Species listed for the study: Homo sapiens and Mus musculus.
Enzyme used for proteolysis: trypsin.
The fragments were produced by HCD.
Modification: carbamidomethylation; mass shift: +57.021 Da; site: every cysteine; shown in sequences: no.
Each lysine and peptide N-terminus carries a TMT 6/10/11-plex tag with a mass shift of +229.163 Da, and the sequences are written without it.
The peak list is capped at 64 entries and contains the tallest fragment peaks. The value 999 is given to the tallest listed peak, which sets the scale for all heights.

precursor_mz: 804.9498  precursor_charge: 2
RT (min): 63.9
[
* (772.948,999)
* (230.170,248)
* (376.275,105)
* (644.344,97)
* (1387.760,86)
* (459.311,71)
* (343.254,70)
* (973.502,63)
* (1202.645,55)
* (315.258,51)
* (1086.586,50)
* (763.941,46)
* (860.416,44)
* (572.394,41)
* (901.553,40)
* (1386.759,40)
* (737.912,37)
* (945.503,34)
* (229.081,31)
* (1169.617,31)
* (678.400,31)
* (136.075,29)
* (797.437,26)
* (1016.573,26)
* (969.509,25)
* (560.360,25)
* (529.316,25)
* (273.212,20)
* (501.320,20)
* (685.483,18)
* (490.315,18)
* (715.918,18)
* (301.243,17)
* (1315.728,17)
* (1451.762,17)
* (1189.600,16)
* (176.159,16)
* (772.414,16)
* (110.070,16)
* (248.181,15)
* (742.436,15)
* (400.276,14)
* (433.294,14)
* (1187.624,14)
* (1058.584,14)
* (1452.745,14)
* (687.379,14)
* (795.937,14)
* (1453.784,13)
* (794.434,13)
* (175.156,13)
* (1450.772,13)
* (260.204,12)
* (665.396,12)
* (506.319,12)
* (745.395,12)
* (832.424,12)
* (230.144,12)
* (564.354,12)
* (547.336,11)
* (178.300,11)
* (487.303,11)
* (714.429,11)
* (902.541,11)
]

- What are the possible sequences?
  LGEDESLLM(ox)K (prob. 99%)

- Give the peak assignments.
  230.170 whole tag, 315.258 a1, 343.254 b1, 376.275 y1, 400.276 b2, 459.311 y2-CH4SO, 501.320 a3, 529.316 b3, 572.394 y3-CH4SO, 644.344 b4, 685.483 y4-CH4SO, 772.948 precursor-CH4SO++, 795.937 precursor-H2O++, 832.424 a6, 860.416 b6, 901.553 y6-CH4SO, 945.503 a7, 973.502 b7, 1016.573 y7-CH4SO, 1058.584 a8, 1086.586 b8, 1169.617 b9-CH4SO, 1202.645 y9-CH4SO

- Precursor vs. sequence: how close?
  Since the calculated m/z is 804.9496, the error works out to +0.3 ppm.